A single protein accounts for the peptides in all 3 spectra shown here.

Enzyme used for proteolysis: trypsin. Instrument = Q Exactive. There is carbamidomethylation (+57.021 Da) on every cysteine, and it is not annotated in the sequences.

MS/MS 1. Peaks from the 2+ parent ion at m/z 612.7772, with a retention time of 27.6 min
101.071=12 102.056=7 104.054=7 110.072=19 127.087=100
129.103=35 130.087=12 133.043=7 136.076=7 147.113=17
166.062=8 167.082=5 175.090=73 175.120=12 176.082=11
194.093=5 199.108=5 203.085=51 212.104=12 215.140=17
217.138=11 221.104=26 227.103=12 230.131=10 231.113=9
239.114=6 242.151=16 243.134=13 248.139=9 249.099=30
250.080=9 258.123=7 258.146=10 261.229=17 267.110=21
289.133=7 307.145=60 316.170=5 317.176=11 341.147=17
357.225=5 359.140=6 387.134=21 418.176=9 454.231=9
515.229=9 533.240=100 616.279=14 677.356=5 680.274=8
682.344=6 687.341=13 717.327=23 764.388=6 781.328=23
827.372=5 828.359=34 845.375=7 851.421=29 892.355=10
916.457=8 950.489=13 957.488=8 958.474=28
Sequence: AMLQTM[+15.9949]PECK [99%]
Assignments:
immonium Q: 101.071
immonium E: 102.056
immonium M: 104.054
y1-18: 129.103
y1-17: 130.087
immonium C(cam): 133.043
y1: 147.113
a2: 175.090
b2: 203.085
y2-18: 289.133
y2: 307.145
b3: 316.170
internal PEC: 387.134
y3-18: 418.176
y4-18: 515.229
y4: 533.240
y5-64: 616.279
y5: 680.274
y6-64: 717.327
y6: 781.328
y7-17: 892.355
y8-64: 958.474

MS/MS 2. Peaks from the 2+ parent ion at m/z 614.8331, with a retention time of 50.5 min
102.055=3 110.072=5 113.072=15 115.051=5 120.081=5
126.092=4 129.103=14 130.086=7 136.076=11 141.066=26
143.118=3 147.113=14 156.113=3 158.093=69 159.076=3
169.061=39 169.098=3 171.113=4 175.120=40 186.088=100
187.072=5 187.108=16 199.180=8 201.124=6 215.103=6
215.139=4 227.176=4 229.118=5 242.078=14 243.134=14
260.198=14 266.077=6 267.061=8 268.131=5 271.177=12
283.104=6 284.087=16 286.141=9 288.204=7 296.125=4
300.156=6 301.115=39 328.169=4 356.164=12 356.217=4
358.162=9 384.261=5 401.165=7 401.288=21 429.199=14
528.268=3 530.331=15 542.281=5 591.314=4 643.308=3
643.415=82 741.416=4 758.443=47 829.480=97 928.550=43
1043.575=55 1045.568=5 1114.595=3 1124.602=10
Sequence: NADVADIEIIR [99%]
Assignments:
immonium E: 102.055
internal VA-28: 143.118
a2: 158.093
internal AD-28: 159.076
b2-17: 169.061
internal VA: 171.113
y1: 175.120
b2: 186.088
internal AD: 187.072
internal DV-28: 187.108
internal II-28: 199.180
internal DI-28: 201.124
internal DV: 215.103
internal IE-28: 215.139
internal II: 227.176
internal DI: 229.118
internal IE: 243.134
y2-17: 271.177
b3-18: 283.104
b3-17: 284.087
internal ADV: 286.141
y2: 288.204
internal ADI: 300.156
b3: 301.115
internal IEI: 356.217
internal DIE: 358.162
y3-17: 384.261
internal DVAD: 401.165
y3: 401.288
internal ADIE: 429.199
y4: 530.331
y5: 643.415
y6-17: 741.416
y6: 758.443
y7: 829.480
y8: 928.550
y9: 1043.575

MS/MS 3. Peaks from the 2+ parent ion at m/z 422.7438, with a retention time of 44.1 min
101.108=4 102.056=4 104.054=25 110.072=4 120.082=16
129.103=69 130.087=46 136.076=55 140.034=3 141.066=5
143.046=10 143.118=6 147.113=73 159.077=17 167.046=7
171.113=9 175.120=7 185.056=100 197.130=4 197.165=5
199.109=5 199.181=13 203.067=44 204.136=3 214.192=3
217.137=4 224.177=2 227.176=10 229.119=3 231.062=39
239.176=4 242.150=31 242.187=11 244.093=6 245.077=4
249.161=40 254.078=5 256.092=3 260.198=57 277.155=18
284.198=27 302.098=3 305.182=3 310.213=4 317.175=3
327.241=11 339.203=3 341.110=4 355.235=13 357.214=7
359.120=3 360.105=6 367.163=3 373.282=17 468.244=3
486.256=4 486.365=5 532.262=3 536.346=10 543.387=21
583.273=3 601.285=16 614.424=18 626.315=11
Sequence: DDAGLLLK [99%]
Assignments:
immonium K: 101.108
y1-18: 129.103
y1-17: 130.087
y1: 147.113
a2: 203.067
b2: 231.062
internal AGL: 242.150
internal DAG: 244.093
y2: 260.198
internal GLL: 284.198
b3: 302.098
b4-18: 341.110
internal AGLL: 355.235
b4: 359.120
y3: 373.282
y4: 486.365
y5: 543.387
y6: 614.424
Likely co-fragmented peptide: KLDEDMLYIK, 3+, precursor 423.23. Ions: b2 242.187, b3 357.214, b4 486.256, y4 536.346, b5 601.285

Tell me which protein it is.
Small ribosomal subunit protein uS3 (rpsC, A0AA87NNQ9, Treponema medium).

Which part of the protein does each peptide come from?
AMLQTMPECK (41-50), NADVADIEIIR (51-61), DDAGLLLK (216-223).

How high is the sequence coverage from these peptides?
Sequence coverage: 29/246 residues, 12%.